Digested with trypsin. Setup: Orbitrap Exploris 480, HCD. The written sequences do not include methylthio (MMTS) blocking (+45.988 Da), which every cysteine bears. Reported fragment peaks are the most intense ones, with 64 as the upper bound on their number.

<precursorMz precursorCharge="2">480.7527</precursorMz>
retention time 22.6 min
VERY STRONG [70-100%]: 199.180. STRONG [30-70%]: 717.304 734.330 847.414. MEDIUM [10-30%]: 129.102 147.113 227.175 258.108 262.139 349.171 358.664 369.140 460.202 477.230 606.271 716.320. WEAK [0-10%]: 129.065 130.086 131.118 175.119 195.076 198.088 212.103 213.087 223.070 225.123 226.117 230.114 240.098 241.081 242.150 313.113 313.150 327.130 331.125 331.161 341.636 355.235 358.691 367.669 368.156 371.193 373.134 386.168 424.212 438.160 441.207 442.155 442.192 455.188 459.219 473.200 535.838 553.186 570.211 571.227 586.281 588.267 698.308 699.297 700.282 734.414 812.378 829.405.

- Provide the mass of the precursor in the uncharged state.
  959.491 Da, found by subtracting 1.00728 from the m/z and multiplying the difference by 2.

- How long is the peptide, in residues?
  It has 8 residues.

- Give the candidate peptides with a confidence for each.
  LLQEQSDK [high, 99%]

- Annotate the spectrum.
  * 129.102 = y1-H2O
* 130.086 = y1-NH3
* 147.113 = y1
* 199.180 = a2
* 227.175 = b2
* 230.114 = y4-H2O++
* 240.098 = internal QE-H2O
* 242.150 = internal LQ
* 258.108 = internal QE
* 262.139 = y2
* 313.113 = internal QSD-H2O
* 331.125 = internal QSD
* 331.161 = y3-H2O
* 349.171 = y3
* 355.235 = b3
* 358.664 = y6-H2O++
* 367.669 = y6++
* 368.156 = internal QEQ-H2O
* 371.193 = internal LQE
* 386.168 = internal QEQ
* 424.212 = y7++
* 459.219 = y4-H2O
* 460.202 = y4-NH3
* 473.200 = internal QEQS
* 477.230 = y4
* 588.267 = y5-H2O
* 606.271 = y5
* 716.320 = y6-H2O
* 717.304 = y6-NH3
* 734.330 = y6
* 829.405 = y7-H2O
* 847.414 = y7